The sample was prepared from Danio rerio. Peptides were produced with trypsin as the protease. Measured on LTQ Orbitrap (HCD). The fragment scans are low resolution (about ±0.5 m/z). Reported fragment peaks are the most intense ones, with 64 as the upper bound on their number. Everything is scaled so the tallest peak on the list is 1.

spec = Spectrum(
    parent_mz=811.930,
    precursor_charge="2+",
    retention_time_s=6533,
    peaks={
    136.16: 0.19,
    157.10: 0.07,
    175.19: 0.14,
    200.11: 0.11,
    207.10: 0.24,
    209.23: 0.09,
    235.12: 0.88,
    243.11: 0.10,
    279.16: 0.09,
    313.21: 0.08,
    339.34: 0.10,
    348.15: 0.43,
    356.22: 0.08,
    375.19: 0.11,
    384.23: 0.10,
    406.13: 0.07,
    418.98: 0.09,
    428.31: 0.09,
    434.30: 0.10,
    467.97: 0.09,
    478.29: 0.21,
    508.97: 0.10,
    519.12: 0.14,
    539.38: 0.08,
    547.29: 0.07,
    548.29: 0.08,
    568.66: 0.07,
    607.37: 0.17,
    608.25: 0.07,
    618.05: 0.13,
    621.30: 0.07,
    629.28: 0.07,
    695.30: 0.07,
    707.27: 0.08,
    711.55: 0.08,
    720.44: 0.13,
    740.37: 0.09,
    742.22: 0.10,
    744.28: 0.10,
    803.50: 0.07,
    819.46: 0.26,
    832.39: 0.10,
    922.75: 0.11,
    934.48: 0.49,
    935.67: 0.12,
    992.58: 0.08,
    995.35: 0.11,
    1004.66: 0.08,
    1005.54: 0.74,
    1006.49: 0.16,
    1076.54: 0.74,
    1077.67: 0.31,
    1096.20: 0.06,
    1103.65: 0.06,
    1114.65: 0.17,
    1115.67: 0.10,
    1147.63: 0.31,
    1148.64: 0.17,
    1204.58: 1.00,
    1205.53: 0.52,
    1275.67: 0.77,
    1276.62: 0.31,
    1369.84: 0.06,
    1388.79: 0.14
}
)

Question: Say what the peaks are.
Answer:
175.19 → y1 +R
478.29 → y4 +FGV
607.37 → y5 +E
720.44 → y6 +I
819.46 → y7 +V
934.48 → y8 +D
467.97 → y8++
1005.54 → y9 +A
1076.54 → y10 +A
1147.63 → y11 +A
1204.58 → y12 +G
1275.67 → y13 +A
1388.79 → y14 +L
235.12 → b2 +AY
348.15 → b3 +L
547.29 → b6 +AGA
157.10 → y1-H2O
313.21 → y3-H2O
629.28 → y13-H2O++
207.10 → a2
136.16 → Y immonium
608.25 → y5 isotope
935.67 → y8 isotope
1006.49 → y9 isotope
1077.67 → y10 isotope
1148.64 → y11 isotope
1205.53 → y12 isotope
1276.62 → y13 isotope

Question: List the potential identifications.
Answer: AYLAGAAADVIEFGVR (almost certain)